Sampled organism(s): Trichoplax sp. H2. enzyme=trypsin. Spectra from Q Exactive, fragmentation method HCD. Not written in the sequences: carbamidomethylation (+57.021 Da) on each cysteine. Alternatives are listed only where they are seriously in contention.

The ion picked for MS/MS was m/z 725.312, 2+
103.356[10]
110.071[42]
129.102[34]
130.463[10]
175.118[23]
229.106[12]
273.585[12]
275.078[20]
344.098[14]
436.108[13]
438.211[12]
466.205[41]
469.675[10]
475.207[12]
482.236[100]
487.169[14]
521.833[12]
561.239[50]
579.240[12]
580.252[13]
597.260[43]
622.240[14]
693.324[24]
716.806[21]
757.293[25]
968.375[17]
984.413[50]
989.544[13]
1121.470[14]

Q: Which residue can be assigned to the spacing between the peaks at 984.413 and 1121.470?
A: Delta = 137.057; match: histidine (H) (residue mass 137.059).

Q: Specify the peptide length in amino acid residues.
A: Peptide length = 13 residues.

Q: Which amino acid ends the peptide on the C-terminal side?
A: Arginine, R.

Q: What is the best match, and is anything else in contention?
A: AGAEHNICN(deam)SGYR
Confidence: firm
Other contenders: none in contention

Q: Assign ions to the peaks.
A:
- immonium H, 110.071
- y1, 175.118
- a5, 438.211
- b5, 466.205
- y4, 482.236
- y9^2, 561.239
- y5-H2O, 579.240
- b6, 580.252
- y5, 597.260
- b7, 693.324
- p-NH3^2, 716.806
- y6, 757.293
- b9, 968.375
- y8, 984.413
- y9, 1121.470